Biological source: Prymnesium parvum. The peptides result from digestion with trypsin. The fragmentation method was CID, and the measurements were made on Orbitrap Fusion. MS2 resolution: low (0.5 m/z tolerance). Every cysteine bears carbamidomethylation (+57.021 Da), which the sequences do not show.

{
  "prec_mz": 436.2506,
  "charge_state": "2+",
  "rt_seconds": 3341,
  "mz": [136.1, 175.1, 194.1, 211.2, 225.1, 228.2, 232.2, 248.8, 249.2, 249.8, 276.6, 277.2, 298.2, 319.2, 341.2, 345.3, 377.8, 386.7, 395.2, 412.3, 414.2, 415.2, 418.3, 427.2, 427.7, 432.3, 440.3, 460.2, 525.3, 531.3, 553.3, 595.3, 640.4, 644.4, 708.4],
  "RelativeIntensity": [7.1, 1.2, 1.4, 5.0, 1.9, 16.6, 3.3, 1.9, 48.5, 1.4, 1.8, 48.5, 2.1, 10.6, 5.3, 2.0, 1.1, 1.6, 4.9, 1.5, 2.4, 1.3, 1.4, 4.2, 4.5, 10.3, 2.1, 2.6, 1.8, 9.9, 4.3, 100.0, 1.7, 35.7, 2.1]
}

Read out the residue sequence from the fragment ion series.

A neutral mass of 870.487 Da follows from the precursor at m/z 436.2506 with charge 2+.

y fragments, read from the C-terminus, starting with one water and one proton (19.018):
y1 175.1: +156.1 = R
y2 232.2: +57.1 = G
y3 345.3: +113.1 = L/I
y4 460.2: +114.9 = D
y5 531.3: +71.1 = A
y6 644.4: +113.1 = L/I
Remaining mass between the last y ion and MH+: 227.1 = a mass that would fit A + R, or K/Q + V, or L/I + N

Start at 1.007 (a proton) and follow the b series from the N-terminus:
b2 228.2: +227.2 = a mass that would fit A + R, or K/Q + V, or L/I + N
b3 341.2: +113.0 = L/I
b4 412.3: +71.1 = A
b6 640.4: +228.1 = a mass that would fit D + L/I, or E + V, or M + P, or N + N
How far from the last b ion to MH+ minus water? 213.1 = a mass that would fit G + R, or N + V

That gives <gap 227.2>LADLGR; these steps do not settle the rest. I and L are not distinguished.

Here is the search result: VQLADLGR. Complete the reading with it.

The gap of 227.2 is VQ, calculated 227.127.
Peptide mass: 870.492 Da (calculated).

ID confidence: 99%
Peak assignments:
mz,ion
175.1,y1
211.2,b2-NH3
228.2,b2
232.2,y2
341.2,b3
345.3,y3
395.2,b4-NH3
412.3,b4
427.2,p-H2O++
460.2,y4
531.3,y5
640.4,b6
644.4,y6